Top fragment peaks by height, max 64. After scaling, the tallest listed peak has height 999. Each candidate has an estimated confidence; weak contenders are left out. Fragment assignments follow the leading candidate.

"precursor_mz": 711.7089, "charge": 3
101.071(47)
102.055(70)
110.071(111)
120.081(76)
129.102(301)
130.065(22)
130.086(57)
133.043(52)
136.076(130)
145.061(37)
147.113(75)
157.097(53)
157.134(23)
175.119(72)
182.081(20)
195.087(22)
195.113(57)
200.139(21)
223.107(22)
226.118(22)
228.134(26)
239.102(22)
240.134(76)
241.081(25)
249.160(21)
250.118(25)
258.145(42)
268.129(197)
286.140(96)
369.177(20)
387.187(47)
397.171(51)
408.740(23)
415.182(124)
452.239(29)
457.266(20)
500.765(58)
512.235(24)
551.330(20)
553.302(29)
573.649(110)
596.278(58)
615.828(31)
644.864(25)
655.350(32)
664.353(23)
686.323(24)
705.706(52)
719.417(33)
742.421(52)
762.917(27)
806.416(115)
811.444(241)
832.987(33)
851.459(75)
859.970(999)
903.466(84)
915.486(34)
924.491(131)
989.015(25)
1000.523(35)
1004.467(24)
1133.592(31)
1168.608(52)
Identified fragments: 175.119 = y1, 596.278 = y6, 806.416 = y8, 903.466 = y9, 452.239 = y9^2+, 1000.523 = y10, 500.765 = y10^2+, 1168.608 = y12, 762.917 = y15^2+, 811.444 = y16^2+, 859.970 = y17^2+, 573.649 = y17^3+, 924.491 = y18^2+, 989.015 = y19^2+, 157.097 = b1, 286.140 = b2, 415.182 = b3, 512.235 = b4, 1133.592 = b10, 615.828 = b11^2+, 664.353 = b12^2+, 851.459 = y17-NH3^2+, 915.486 = y18-H2O^2+, 268.129 = b2-H2O, 397.171 = b3-H2O, 655.350 = b12-H2O^2+, 129.102 = a1, 258.145 = a2, 387.187 = a3, 705.706 = prec-H2O^3+, 145.061 = internal SG, 195.113 = internal PP, 551.330 = internal PPSLR, 102.055 = imm. E, 136.076 = imm. Y
Leading candidate: [+27.9949]-KEEPPSLRPAPPPISGGGYR (confidence 70%); K[+27.9949]EEPPSLRPAPPPISGGGYR (confidence 15%); none of these (confidence 15%)
Protein match: Fibrinogen beta chain (Fgb, Q8K0E8) | Location: 43-62 | Protein's organism: Mus musculus

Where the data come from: Biological source: Mus musculus. The sample: material: blood plasma. Peptides were generated by digestion with trypsin. The fragmentation method was HCD.